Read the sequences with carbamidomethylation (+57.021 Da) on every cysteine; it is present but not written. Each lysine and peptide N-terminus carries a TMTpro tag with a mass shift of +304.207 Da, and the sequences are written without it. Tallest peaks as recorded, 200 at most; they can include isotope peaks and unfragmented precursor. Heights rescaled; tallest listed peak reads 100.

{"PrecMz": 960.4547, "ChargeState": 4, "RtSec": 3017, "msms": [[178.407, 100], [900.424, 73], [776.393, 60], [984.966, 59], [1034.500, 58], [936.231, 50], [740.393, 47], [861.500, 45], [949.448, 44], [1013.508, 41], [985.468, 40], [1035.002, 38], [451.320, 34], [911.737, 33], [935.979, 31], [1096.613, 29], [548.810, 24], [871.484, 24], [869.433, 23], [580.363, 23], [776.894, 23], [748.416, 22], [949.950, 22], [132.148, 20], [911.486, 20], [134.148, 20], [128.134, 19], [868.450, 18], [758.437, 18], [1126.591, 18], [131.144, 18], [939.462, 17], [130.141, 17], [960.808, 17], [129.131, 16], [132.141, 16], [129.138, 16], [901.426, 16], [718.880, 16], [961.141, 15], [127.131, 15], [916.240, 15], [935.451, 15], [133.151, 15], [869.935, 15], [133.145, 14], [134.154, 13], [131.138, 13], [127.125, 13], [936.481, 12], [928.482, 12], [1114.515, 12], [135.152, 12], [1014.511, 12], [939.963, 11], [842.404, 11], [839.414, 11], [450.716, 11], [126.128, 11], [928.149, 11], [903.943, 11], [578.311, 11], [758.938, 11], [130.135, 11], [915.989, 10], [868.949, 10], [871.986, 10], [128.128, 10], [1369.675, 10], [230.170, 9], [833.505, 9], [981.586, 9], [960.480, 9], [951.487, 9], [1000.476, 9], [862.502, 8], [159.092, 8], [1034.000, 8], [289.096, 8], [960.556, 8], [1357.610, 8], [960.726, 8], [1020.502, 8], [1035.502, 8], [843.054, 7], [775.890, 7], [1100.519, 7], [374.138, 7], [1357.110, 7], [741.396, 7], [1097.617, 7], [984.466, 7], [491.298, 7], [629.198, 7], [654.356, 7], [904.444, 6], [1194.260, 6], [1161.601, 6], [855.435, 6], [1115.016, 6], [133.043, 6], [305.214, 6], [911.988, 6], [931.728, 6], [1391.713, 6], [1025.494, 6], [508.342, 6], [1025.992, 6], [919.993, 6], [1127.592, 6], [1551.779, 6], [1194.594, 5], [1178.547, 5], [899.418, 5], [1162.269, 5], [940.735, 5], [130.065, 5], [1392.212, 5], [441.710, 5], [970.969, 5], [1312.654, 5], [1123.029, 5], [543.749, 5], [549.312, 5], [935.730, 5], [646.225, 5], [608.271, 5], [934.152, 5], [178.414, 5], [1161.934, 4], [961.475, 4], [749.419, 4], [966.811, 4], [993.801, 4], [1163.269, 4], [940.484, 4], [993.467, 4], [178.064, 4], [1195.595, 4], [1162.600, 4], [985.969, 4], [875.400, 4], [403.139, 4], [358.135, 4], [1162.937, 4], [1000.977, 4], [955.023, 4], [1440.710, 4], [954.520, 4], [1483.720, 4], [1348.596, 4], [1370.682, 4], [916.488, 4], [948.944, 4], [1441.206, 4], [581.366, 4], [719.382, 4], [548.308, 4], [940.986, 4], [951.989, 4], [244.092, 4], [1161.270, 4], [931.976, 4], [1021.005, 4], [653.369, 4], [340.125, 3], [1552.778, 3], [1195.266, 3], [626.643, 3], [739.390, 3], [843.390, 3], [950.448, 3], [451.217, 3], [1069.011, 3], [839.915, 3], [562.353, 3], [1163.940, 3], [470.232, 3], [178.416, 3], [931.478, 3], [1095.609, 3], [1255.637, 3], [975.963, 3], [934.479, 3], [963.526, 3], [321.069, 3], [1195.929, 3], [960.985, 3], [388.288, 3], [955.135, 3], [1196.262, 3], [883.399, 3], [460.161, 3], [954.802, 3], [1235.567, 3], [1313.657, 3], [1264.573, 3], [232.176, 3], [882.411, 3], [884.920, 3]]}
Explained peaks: y1 +K 451.320; y2 +E 580.363; y3 +C 740.393; y4 +C 900.424; y4^2 450.716; y5 +L 1013.508; y6 +L 1126.591; y7 +E 1255.637; y8 +G 1312.654; y9 +G 1369.675; y10 +N 1483.720; b3 +KED 981.586; b3^2 491.298; b4 +D 1096.613; b4^2 548.810; b6^2 +PN 654.356; b7^2 +E 718.880; b8 +D 1551.779; b8^2 776.393; b9^2 +W 869.433; b10^2 +C 949.448; b11^2 +A 984.966; b12^2 +V 1034.500; b13^2 +C 1114.515; b14^2 +Q 1178.547; b15^2 +N 1235.567; b18^2 +GGE 1357.110; y2-18 562.353; y4-18 882.411; y4-17 883.399; y4-18^2 441.710; b11-18^2 975.963; b12-18^2 1025.494; b18-17^2 1348.596; NE internal 244.092; CQ internal 289.096; CC internal 321.069; NGGE internal 358.135; CQN internal 403.139; CQNG internal 460.161; immonium C(cam) 133.043; immonium W 159.092; whole tag 305.214; reporter ion 126.128; reporter ion 127.125; reporter ion 127.131; reporter ion 128.128; reporter ion 128.134; reporter ion 129.131; reporter ion 129.138; reporter ion 130.135; reporter ion 130.141; reporter ion 131.138; reporter ion 131.144; reporter ion 132.141; reporter ion 132.148; reporter ion 133.145; reporter ion 133.151; reporter ion 134.148; reporter ion 134.154; reporter ion 135.152; y4^2 iso1 451.217; b4^2 iso1 549.312; y2 iso1 581.366; b7^2 iso1 719.382; y3 iso1 741.396; b8^2 iso1 776.894; b9^2 iso1 869.935; y4 iso1 901.426; b10^2 iso1 949.950; b10^2 iso2 950.448; b11^2 iso1 985.468; b11^2 iso2 985.969; y5 iso1 1014.511; b12-18^2 iso1 1025.992; b12^2 iso1 1035.002; b12^2 iso2 1035.502; b4 iso1 1097.617; b13^2 iso1 1115.016; y6 iso1 1127.592; y8 iso1 1313.657; b18^2 iso1 1357.610; y9 iso1 1370.682; b8 iso1 1552.778
Ranked matches:
  KEDDPNEDWCAVCQNGGELLCCEK (almost certain)
Modified residues: only the fixed ones
Elemental formula: C141[13C]21H255N37[15N]6O55S4
Theoretical neutral mass: 3837.7888 Da
Precursor error: +0.2 ppm
Explained intensity: 55%
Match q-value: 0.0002
Taxon: Homo sapiens
Observed mass: 3837.790 Da

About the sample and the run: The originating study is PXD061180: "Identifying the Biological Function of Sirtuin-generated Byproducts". The sample under study is from Homo sapiens. Sample conditions: strain: HCT116; material: cell lysate; extract: soluble fraction after 48-58 °C heat gradient; multiplexed treatments: water control, O-acetyl-ADP-ribose, ADP-ribose, nicotinamide, NAD, AMP (1 mM each). The peptides result from digestion with trypsin. Acquisition: HCD on Orbitrap Fusion Lumos.